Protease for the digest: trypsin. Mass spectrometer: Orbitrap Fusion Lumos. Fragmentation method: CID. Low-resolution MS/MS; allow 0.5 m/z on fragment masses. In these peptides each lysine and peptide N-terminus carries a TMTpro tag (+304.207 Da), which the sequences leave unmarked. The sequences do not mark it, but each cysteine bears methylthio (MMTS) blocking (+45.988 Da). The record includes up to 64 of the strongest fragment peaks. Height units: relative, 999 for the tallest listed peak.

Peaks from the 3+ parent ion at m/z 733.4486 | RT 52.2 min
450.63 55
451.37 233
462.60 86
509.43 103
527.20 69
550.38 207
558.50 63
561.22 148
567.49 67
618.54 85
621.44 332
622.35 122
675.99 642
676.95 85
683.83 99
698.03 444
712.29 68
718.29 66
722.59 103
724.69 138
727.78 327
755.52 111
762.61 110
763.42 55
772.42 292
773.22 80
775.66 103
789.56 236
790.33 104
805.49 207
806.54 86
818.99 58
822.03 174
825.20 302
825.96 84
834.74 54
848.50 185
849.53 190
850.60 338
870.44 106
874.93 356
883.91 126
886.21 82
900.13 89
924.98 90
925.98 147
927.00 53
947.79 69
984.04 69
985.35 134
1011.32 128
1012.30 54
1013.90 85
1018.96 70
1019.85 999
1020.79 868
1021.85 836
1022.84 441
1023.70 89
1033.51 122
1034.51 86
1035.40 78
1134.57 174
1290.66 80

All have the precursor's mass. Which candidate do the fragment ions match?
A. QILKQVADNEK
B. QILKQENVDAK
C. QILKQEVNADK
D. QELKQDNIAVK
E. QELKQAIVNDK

It is D, QELKQDNIAVK.

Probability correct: 99%
Assignments:
y1 451.37
y2 550.38
y3 621.44
y5 848.50
y8 2+ 762.61
y9 2+ 818.99
y10 2+ 883.91
b5 2+ 618.54
b6 2+ 675.99
b8 2+ 789.56
b9 2+ 825.20
b10 2+ 874.93
p-H2O 3+ 727.78
y3 13C 622.35